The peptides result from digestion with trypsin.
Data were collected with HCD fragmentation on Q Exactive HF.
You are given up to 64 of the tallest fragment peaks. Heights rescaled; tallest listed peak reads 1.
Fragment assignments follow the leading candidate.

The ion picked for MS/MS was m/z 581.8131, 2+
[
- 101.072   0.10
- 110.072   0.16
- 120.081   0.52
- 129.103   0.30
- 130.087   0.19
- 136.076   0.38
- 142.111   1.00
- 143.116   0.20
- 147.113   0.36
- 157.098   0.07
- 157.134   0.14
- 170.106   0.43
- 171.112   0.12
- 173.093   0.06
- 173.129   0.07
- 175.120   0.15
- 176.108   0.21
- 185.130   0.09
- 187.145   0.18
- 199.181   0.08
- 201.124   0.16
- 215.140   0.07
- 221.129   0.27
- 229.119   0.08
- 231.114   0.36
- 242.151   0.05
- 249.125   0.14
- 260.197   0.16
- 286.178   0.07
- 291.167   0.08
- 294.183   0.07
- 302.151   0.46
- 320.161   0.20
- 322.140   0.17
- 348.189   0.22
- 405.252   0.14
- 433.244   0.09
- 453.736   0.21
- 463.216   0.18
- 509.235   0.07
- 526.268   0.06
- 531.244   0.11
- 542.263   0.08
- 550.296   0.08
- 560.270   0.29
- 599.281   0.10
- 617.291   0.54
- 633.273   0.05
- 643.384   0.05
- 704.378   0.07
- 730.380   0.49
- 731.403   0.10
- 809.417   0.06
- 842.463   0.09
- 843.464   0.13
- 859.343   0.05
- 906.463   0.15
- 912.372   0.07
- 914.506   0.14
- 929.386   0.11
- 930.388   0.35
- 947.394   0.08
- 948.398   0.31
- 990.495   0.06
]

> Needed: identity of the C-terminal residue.
Residue: lysine (K).

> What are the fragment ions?
  120.081 immonium F
  129.103 y1-H2O
  130.087 y1-NH3
  147.113 y1
  157.134 internal AI-CO
  171.112 internal IG
  173.093 internal TA
  185.130 internal AI
  221.129 a2
  231.114 b2-H2O
  249.125 b2
  286.178 internal TAI
  291.167 y3
  302.151 b3-H2O
  320.161 b3
  348.189 y4
  405.252 a4
  433.244 b4
  463.216 y5
  542.263 y6-H2O
  560.270 y6
  599.281 y7-H2O
  617.291 y7
  730.380 y8
  843.464 y9
  914.506 y10

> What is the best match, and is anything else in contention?
FTAIIGPN(deam)GSGK (secure, 99%)

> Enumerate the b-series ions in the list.
b2, b3 and b4.

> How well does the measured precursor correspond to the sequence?
+7.4 ppm, based on a calculated m/z of 581.8088.

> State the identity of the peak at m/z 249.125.
m/z 249.125 is assigned as b2, that is, the first 2 residues (FT), charge 1+.

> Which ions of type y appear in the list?
y1, y3, y4, y5, y6, y7, y8, y9 and y10.